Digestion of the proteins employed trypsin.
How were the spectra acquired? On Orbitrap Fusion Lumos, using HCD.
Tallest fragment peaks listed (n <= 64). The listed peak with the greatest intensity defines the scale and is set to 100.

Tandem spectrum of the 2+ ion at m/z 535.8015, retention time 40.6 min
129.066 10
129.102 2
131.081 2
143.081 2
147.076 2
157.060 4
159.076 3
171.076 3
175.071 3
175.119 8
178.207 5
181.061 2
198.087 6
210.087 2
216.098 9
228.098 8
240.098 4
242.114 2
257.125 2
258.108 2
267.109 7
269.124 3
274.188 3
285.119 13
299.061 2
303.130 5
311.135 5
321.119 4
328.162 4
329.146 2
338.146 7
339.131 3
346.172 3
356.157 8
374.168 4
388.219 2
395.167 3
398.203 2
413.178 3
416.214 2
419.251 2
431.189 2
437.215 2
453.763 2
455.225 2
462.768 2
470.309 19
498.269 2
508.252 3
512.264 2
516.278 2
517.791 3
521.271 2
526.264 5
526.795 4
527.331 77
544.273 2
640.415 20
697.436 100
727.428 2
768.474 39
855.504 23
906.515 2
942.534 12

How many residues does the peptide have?
Peptide length = 12 residues.

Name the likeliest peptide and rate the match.
GASSAGLGPVVR (prob. 99%)

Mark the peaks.
y1 = 175.119, y2 = 274.188, y4 = 470.309, y5 = 527.331, y6 = 640.415, y7 = 697.436, y8 = 768.474, y9 = 855.504, y10 = 942.534, b2 = 129.066, b3 = 216.098, b4 = 303.130, b5 = 374.168, b6 = 431.189, b7 = 544.273, y9-H2O++ = 419.251, y10-H2O++ = 462.768, b3-H2O = 198.087, b4-H2O = 285.119, b5-H2O = 356.157, b6-H2O = 413.178, b7-H2O = 526.264, a5 = 346.172, a7 = 516.278, p-H2O++ = 526.795, AS-CO internal = 131.081, SS-CO internal = 147.076, SS-H2O internal = 157.060, AS internal = 159.076, SS internal = 175.071